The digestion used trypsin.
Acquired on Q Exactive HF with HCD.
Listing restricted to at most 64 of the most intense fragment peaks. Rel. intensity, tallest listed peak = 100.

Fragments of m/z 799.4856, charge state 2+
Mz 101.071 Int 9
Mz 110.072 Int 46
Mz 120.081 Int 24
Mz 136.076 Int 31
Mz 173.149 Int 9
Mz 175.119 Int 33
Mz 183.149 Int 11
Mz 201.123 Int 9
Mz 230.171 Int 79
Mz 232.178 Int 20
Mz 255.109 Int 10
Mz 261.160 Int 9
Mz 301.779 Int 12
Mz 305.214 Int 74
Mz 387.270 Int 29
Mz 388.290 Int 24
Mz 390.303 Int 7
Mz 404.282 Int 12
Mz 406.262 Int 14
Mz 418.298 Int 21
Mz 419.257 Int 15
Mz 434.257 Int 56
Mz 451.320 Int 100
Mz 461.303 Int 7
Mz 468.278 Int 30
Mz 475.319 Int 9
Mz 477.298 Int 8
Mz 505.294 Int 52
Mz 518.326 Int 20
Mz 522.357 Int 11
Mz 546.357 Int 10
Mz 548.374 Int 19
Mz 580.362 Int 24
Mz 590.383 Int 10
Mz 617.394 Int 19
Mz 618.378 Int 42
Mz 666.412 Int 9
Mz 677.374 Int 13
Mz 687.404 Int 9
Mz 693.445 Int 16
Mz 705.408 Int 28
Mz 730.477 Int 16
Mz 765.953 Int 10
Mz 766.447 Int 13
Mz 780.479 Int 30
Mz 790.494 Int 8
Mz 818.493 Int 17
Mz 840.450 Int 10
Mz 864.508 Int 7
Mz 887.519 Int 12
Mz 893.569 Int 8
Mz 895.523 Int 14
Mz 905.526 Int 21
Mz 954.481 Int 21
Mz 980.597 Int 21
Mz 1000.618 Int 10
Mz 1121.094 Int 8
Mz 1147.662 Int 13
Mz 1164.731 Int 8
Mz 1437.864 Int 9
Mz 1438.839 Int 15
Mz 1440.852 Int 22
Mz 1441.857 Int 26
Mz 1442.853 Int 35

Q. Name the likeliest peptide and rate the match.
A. {"[TMTpro]-EAISLSLEK[TMTpro]": "99%"}

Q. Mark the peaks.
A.
mz,ion
451.320,y1
580.362,y2
693.445,y3
780.479,y4
893.569,y5
980.597,y6
434.257,b1
505.294,b2
618.378,b3
705.408,b4
818.493,b5
905.526,b6
1147.662,b8
687.404,b4-H2O
887.519,b6-H2O
406.262,a1
477.298,a2
590.383,a3
790.494,a5
305.214,cleaved tag